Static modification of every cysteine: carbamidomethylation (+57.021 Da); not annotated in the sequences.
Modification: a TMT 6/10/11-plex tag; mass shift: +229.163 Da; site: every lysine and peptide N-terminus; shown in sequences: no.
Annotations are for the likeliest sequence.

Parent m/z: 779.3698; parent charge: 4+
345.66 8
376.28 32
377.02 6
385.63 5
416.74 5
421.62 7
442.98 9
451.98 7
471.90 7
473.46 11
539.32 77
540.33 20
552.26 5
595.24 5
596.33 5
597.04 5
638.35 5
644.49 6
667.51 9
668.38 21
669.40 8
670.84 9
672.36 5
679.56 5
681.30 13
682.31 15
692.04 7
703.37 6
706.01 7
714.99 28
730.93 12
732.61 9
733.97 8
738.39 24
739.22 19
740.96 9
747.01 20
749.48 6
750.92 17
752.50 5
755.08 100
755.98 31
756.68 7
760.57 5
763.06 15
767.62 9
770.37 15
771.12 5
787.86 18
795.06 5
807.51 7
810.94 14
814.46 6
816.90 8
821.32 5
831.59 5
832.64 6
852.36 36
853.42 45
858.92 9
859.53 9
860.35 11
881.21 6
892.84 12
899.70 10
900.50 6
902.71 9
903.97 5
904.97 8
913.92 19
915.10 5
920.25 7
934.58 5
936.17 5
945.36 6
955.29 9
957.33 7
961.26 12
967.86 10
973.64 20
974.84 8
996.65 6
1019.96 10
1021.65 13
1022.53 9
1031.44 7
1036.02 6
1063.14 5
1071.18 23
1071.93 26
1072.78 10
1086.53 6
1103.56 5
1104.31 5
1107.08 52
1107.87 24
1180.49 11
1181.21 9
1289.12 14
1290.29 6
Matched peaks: 376.28 -> y1 +K; 539.32 -> y2 +Y; 668.38 -> y3 +E; 852.36 -> b6; 892.84 -> b12 2+; 1071.93 -> b15 2+ +EEV; 1107.08 -> b16 2+ +A; 1180.49 -> b17 2+ +F; 738.39 -> y4-NH3; 1103.56 -> b9-H3PO4; 755.08 -> p-H3PO4 4+; 540.33 -> y2 isotope; 669.40 -> y3 isotope
Putative peptide: DGS(+79.97)PDAPAT(+79.97)PEKEEVAFSEYK
Probability correct: 99%
Could also be: n/a
Modified residues: phosphorylation on S3 and phosphorylation on T9; Calculated monoisotopic mass: 3113.4492 Da; Intensity explained: 33%; Neutral mass: 3113.450 Da

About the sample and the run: The sample is from Mus musculus. Sample conditions: material: striatum; treatment: L-DOPA; extract: phosphopeptide enrichment (Fe-NTA). Protease: trypsin. Acquired on Orbitrap Fusion with CID. Fragment m/z values are accurate only to about 0.5.